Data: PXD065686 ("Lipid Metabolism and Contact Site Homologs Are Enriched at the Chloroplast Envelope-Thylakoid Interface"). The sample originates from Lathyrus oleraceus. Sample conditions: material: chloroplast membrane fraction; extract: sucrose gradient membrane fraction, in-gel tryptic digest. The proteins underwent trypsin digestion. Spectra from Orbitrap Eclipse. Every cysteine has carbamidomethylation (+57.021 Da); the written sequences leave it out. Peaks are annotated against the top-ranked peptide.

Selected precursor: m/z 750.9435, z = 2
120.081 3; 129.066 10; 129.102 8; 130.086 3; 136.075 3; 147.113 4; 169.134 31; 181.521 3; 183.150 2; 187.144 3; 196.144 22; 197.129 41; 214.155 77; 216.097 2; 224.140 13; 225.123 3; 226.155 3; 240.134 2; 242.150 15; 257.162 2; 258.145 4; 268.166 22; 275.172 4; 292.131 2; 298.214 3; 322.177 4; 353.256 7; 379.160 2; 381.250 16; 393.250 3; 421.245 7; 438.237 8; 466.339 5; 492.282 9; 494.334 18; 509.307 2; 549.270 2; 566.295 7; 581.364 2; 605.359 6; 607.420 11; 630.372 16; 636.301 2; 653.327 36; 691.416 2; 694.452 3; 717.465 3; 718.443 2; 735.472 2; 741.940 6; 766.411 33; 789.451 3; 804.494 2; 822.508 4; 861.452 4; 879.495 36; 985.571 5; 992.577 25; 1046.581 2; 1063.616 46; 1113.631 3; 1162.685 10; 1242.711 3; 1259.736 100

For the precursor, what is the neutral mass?
Computed: 1499.872 Da. Method: (m/z − 1.00728) × 2.

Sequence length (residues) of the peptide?
Residue count: 13.

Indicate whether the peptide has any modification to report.
Negative.

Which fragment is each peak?
y11+ 1259.736; a2+ 214.155; y9+ 1063.616; internal-PV 197.129; y7+ 879.495; y5+ 653.327; y6+ 766.411; internal-PV-CO 169.134; y8+ 992.577; internal-PVA 268.166; internal-PVALL 494.334; y11++ 630.372; internal-IPVA 381.250; b2+ 242.150; b2-H2O+ 224.140; internal-PVALLI 607.420; y10+ 1162.685; b5-NH3+ 492.282; y3+ 438.237; y1-H2O+ 129.102; b4-NH3+ 421.245; y4+ 566.295; parent-H2O++ 741.940; y1+ 147.113; y2-NH3+ 258.145; y2+ 275.172; b3-NH3+ 322.177; b2-NH3+ 225.123; y11-NH3+ 1242.711; internal-ALL 298.214; Y immonium 136.075; b7-H2O+ 717.465; y1-NH3+ 130.086; y4-NH3+ 549.270; b7+ 735.472; internal-QY 292.131; y9-NH3+ 1046.581; internal-SQ 216.097; b5+ 509.307; y2-H2O+ 257.162; internal-SQY 379.160; y5-NH3+ 636.301

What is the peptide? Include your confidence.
{"QIPVALLISQYQK": "99%"}

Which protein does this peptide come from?
Peptidase M3A/M3B catalytic domain-containing protein (KIW84_052828, A0A9D5AHY9, Pisum sativum), residues 469 to 481.

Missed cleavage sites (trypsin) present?
No missed sites.

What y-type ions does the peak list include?
y1, y2, y3, y4, y5, y6, y7, y8, y9, y10 and y11.